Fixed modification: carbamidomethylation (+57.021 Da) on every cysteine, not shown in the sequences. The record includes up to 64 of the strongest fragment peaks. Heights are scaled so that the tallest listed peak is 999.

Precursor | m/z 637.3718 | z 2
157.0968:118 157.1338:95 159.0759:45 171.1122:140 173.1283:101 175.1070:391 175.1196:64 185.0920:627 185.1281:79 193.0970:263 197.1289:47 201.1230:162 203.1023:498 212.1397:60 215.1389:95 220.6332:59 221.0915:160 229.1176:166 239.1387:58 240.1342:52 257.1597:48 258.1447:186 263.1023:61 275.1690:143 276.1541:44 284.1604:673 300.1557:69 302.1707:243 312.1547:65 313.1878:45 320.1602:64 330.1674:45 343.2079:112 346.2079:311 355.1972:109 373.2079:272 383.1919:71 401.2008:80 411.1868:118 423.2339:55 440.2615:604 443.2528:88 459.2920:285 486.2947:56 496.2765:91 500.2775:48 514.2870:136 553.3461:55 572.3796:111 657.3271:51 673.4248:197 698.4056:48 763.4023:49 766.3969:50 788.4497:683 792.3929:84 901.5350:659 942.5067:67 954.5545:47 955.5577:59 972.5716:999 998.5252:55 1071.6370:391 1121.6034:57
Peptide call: TTVAIDTILAQK 99%
Elemental formula: C56H100N14O19; Monoisotopic mass: 1272.7289 Da; Precursor error: +0.1 ppm; Bond coverage: 9 of 11; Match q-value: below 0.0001; From protein: ATP synthase subunit alpha (atpA, O66907); Precursor neutral mass: 1272.729 Da; Order taken from the database: Q11-K12
Fragment ions:
m/z 157.13: AI-CO internal
m/z 171.11: VA internal
m/z 173.13: TV-CO internal
m/z 175.11: a2+
m/z 185.09: b2-H2O+
m/z 185.13: AI internal
m/z 197.13: TI-H2O internal
m/z 201.12: TV internal
m/z 203.10: b2+
m/z 215.14: TI internal
m/z 229.12: ID internal
m/z 257.16: y2-H2O+
m/z 258.14: y2-NH3+
m/z 275.17: y2+
m/z 284.16: b3-H2O+
m/z 300.16: AID internal
m/z 302.17: b3+
m/z 312.15: IDT-H2O internal
m/z 313.19: LAQ internal
m/z 330.17: IDT internal
m/z 346.21: y3+
m/z 355.20: b4-H2O+
m/z 373.21: b4+
m/z 401.20: AIDT internal
m/z 443.25: IDTI internal
m/z 459.29: y4+
m/z 486.29: b5+
m/z 572.38: y5+
m/z 673.42: y6+
m/z 788.45: y7+
m/z 901.54: y8+
m/z 954.55: y9-H2O+
m/z 972.57: y9+
m/z 1071.64: y10+

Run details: Source organism: Aquifex aeolicus. The sample: strain: VF5; material: cells; medium: SME mineral medium with H2/CO2 and thiosulfate; time: late exponential phase; extract: soluble fraction. Protease used: trypsin. The instrument in this experiment was Q Exactive; ions were fragmented by HCD.